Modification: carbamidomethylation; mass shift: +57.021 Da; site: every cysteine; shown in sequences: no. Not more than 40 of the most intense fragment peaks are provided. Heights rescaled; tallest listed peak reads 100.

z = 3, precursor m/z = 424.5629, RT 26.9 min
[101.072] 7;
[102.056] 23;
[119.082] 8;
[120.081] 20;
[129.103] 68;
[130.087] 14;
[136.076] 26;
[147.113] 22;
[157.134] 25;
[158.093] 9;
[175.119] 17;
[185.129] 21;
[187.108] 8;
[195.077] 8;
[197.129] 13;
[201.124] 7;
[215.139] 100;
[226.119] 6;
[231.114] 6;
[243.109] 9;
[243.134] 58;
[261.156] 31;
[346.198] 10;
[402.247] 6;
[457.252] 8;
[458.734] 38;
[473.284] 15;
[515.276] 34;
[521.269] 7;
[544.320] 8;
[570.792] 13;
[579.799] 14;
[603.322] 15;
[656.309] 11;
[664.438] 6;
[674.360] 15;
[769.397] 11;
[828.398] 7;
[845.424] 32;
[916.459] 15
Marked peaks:
imm E 102.06
y_1-H2O 129.10
y_1-NH3 130.09
y_1 147.11
int. LA-CO 157.13
int. LA 185.13
a_2 215.14
int. AGN 243.11
b_2 243.13
y_2 261.16
y_9 2+ 458.73
y_10 2+ 515.28
y_11-H2O 2+ 570.79
y_11 2+ 579.80
y_5 603.32
y_6 674.36
y_8-NH3 828.40
y_8 845.42
y_9 916.46
Assignment: LELAGNAARDNK
How sure: 99%
PTMs: none; Chemical formula: C52H90N18O19; Calculated monoisotopic mass: 1270.6630 Da; Precursor mass error: +3.1 ppm; Share of listed intensity explained: 72%; Cleavages seen: 8 of 11; Neutral mass: 1270.667 Da; Stretches of unproven order: G5-N6, A8-D10

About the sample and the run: Sample source (organism): Homo sapiens. Experimental condition: strain: K562; material: nuclear fraction; extract: total protein; method: nanoLC-MS/MS Q Exactive Plus, data-dependent. Fragmented by HCD.